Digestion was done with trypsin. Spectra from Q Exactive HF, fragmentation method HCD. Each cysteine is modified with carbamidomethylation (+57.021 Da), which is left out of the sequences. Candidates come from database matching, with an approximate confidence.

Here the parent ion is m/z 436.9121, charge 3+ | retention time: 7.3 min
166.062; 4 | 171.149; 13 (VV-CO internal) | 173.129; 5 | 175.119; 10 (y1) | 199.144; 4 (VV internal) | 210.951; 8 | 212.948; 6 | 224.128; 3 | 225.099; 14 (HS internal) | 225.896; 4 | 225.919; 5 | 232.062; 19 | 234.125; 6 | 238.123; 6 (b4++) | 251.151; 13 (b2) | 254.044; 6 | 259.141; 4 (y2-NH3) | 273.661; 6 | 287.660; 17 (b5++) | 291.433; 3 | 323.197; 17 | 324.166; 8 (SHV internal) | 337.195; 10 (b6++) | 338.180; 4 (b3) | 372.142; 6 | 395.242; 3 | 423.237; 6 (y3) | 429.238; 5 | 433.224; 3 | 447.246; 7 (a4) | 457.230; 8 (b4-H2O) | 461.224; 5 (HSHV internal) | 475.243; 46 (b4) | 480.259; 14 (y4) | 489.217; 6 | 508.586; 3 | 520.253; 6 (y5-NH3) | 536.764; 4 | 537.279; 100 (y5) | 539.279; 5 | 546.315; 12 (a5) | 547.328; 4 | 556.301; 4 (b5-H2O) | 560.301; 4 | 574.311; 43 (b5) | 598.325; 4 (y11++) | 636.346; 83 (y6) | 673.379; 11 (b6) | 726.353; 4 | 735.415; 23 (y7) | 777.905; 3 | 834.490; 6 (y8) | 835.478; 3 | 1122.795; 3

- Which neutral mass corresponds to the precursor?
  The m/z less the proton mass (1.00728), all multiplied by 3, is 1307.714 Da.

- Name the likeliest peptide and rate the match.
  1. LHSHVVVGGFTR (prob. 99%)

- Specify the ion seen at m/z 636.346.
  The ion y6 accounts for m/z 636.346: the last 6 residues (VGGFTR), charge 1+.

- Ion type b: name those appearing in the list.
  b2, b3, b4, b5 and b6.

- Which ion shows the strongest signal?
  The identity of the m/z 537.279 peak is y5: the last 5 residues (GGFTR), charge 1+.

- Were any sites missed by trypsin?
  No, none.